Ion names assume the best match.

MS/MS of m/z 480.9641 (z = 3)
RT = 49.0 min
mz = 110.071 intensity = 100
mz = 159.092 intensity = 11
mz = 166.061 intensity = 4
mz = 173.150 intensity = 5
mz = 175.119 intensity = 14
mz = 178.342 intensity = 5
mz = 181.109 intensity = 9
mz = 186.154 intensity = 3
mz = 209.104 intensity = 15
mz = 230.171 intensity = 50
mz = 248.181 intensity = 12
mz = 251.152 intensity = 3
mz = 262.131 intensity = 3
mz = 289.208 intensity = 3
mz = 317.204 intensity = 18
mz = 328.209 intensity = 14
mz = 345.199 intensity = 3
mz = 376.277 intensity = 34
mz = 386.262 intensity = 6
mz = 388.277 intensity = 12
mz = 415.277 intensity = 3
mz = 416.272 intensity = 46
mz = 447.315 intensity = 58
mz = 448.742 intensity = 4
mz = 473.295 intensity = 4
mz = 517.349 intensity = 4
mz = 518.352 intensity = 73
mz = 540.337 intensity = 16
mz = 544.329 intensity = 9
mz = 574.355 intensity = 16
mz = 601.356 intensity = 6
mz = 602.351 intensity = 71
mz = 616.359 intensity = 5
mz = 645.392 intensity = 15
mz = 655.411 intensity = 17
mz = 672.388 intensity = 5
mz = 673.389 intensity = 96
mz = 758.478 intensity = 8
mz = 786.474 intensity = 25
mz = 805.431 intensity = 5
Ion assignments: 110.071 -> immonium H, 159.092 -> immonium W, 181.109 -> HA-CO internal, 209.104 -> HA internal, 230.171 -> tag ion, 251.152 -> IH internal, 289.208 -> a1, 317.204 -> b1, 328.209 -> y4++, 376.277 -> y1, 388.277 -> a2, 416.272 -> b2, 447.315 -> y2, 518.352 -> y3, 574.355 -> a3, 602.351 -> b3, 645.392 -> a4, 655.411 -> y4, 673.389 -> b4, 758.478 -> a5, 786.474 -> b5
Sequences that fit:
* [+229.1629]-SVWAIHAAK[+229.1629] (0.99)
Modifications: a TMT 6/10/11-plex tag on the N-terminus and a TMT 6/10/11-plex tag on K9
Elemental formula: C62[13C]8H111N15[15N]2O15
Calculated monoisotopic mass: 1439.8655 Da
Mass error: +3.5 ppm
Explained intensity: 86%
Protein: Nebulin (NEB, P20929)
Protein's organism: Homo sapiens
Precursor neutral mass: 1439.870 Da

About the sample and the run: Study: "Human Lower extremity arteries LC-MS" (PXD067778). The origin of the sample is Homo sapiens. Cleavage enzyme: trypsin. Instrument = TripleTOF 5600; fragmentation = HCD.